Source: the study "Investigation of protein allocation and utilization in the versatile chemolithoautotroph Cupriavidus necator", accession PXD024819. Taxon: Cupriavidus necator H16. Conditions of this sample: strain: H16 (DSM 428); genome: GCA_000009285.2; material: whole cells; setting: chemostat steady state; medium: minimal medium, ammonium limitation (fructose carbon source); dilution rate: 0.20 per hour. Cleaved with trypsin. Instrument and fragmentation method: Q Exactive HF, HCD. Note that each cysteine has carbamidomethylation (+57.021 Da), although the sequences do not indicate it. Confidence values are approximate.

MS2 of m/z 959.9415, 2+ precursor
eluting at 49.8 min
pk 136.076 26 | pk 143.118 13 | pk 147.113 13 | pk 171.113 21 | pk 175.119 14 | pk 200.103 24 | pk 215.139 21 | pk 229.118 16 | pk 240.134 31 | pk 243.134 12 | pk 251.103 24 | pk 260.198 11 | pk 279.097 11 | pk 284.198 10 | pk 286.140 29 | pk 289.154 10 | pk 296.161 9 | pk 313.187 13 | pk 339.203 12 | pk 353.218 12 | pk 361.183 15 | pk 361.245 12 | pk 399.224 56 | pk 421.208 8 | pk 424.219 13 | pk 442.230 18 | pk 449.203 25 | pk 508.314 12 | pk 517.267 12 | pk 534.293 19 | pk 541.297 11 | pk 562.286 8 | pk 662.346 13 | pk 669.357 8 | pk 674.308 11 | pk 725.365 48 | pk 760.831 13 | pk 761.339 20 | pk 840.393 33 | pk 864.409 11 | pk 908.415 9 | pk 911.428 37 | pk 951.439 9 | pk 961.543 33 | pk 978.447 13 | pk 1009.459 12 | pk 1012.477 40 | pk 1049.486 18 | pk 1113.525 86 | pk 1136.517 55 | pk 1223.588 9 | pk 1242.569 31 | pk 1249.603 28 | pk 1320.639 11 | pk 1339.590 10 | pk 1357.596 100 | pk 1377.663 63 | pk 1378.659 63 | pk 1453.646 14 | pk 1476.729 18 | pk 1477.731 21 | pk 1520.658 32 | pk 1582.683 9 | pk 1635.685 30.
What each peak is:
y1 +K	147.113
y2 +L	260.198
y3 +T	361.245
y4 +F	508.314
y6 +GC	725.365
y7 +D	840.393
y8 +A	911.428
y9 +T	1012.477
y10 +T	1113.525
y11 +E	1242.569
y12 +N(+0.98)	1357.596
y13 +Y	1520.658
y13^2	760.831
y14 +D	1635.685
b2 +LG	171.113
b3 +I	284.198
b4 +D	399.224
b5 +Y	562.286
y12-H2O	1339.590
a2	143.118
a5	534.293
internal TL	215.139
internal ID	229.118
internal DY-CO	251.103
internal DY	279.097
internal GID	286.140
internal GIDY	449.203
imm Y	136.076
y13^2+i	761.339
Peptide: LGIDYN(+0.98)ETTADGCFTLK
Probability: 0.99
Monoisotopic mass: 1917.8666 Da; Mass error: +1.0 ppm; Share of listed intensity explained: 56%; Bonds covered: 14 of 16; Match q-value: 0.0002; Neutral mass: 1917.868 Da; Order taken from the database: L1-G2, G12-C13